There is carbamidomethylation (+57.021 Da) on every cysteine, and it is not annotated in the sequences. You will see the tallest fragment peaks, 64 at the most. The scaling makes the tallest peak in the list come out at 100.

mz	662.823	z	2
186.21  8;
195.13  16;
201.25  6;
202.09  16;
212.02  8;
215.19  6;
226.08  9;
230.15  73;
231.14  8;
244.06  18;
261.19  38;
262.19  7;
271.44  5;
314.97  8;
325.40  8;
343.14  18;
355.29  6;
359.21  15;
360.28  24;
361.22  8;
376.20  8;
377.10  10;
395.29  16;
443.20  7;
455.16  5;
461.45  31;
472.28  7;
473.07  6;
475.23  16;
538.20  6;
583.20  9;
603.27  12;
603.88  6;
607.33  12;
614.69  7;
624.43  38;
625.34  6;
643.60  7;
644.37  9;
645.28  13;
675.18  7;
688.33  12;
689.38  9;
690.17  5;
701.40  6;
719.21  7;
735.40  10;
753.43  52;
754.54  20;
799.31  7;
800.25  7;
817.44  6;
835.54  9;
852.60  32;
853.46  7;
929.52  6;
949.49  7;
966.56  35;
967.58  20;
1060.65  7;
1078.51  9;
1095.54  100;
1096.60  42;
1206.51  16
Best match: TQENVEYTVNK
Probability: 99%
Chemical formula: C56H89N15O22; Calculated mass: 1323.6307 Da; Bonds covered: 8 of 10; Order taken from the database: T1-Q2, N10-K11
What each peak is: 1095.54 is y9 | 230.15 is b2 | 753.43 is y6 | 1096.60 is y9 M+1 | 261.19 is y2 | 624.43 is y5 | 966.56 is y8 | 852.60 is y7 | 461.45 is y4 | 360.28 is y3 | 967.58 is y8 M+1 | 754.54 is y6 M+1 | 202.09 is a2 | 359.21 is b3 | 607.33 is y5-NH3 | 377.10 is y6^2 | 735.40 is y6-H2O | 1078.51 is y9-NH3 | 835.54 is y7-NH3 | 212.02 is b2-H2O | 361.22 is y3 M+1 | 853.46 is y7 M+1 | 949.49 is y8-NH3 | 701.40 is b6 | 625.34 is y5 M+1 | 455.16 is b4-H2O

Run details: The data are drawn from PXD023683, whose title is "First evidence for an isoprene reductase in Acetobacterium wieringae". Experimental condition: organism: enrichment culture (Acetobacterium wieringae and Comamonas sp.); material: cells; medium: H2/bicarbonate minimal medium; treatment: isoprene; time: 10 days. Digestion was done with trypsin. Precursors were fragmented using HCD; instrument: Orbitrap Fusion Lumos. MS2 resolution: low (0.5 m/z tolerance).